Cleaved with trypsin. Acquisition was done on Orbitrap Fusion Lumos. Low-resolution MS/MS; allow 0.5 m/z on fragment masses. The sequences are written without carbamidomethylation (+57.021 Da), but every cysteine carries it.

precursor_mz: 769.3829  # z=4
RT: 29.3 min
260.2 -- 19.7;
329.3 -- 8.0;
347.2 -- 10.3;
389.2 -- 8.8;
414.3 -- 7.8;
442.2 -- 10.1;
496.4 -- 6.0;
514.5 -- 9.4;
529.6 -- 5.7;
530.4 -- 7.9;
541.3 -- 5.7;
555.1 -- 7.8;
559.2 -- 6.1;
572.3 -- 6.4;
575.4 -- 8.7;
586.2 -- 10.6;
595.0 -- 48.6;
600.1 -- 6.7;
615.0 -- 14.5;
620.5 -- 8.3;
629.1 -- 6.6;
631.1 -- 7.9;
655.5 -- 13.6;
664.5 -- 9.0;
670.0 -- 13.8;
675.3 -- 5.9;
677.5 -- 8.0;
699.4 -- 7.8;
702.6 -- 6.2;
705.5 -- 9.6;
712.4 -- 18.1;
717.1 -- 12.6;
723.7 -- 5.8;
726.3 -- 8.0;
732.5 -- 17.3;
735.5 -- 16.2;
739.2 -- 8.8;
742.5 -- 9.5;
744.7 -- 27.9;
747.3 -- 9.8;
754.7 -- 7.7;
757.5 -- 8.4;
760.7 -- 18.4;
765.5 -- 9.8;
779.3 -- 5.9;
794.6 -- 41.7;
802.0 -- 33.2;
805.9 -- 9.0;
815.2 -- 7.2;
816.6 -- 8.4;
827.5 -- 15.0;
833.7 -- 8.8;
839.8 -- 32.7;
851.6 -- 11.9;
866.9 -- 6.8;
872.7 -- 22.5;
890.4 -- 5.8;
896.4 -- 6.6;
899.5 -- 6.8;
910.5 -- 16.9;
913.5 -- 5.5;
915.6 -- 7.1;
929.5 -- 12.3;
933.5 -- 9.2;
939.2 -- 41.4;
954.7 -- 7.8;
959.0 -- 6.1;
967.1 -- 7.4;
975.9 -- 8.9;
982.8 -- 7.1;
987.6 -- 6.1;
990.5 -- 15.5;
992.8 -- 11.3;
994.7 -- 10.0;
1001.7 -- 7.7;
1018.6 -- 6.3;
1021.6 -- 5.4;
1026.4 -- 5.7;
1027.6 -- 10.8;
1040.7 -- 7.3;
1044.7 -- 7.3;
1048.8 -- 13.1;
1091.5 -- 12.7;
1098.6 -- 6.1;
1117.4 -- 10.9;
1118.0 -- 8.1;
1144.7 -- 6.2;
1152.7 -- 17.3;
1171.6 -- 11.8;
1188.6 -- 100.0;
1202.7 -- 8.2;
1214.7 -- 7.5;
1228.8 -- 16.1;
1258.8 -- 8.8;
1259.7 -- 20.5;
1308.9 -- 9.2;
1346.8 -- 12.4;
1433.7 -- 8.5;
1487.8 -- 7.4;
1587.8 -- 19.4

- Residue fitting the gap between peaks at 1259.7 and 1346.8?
  Spacing 87.1 -> serine (S), residue mass 87.0.

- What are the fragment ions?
  y3 389.2
y5 575.4
y6 712.4
y7 827.5
y7++ 414.3
y8 990.5
y9 1091.5
y10 1188.6
y10++ 595.0
y11 1259.7
y12 1346.8
y13 1433.7
y15 1587.8
y15++ 794.6
y16++ 851.6
y20++ 1048.8
y21++ 1117.4
y22++ 1152.7
y23+++ 802.0
y24++ 1258.8
y24+++ 839.8
y25+++ 872.7
y26+++ 910.5
y27+++ 939.2
b2 260.2
b3 347.2
b5 559.2
b14 1487.8
b20++ 992.8
y10-NH3 1171.6
b3-H2O 329.3
b4-H2O 442.2
b5-H2O 541.3
b6-NH3 655.5
b10-H2O 1018.6
b14-H2O++ 735.5

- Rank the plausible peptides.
  MQSLVIVAHGSHLNPGSSAPTYDHADTIR - secure, 99%

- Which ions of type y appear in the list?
  y3, y5, y6, y7, y8, y9, y10, y11, y12, y13, y15, y16, y20, y21, y22, y23, y24, y25, y26 and y27.

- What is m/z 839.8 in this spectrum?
  Peak m/z 839.8 -> y24+++: the last 24 residues (IVAHGSHLNPGSSAPTYDHADTIR), charge 3+.

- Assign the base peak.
  That's y10 at m/z 1188.6, in other words the last 10 residues (PTYDHADTIR), charge 1+.

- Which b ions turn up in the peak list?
  b2, b3, b5, b14 and b20.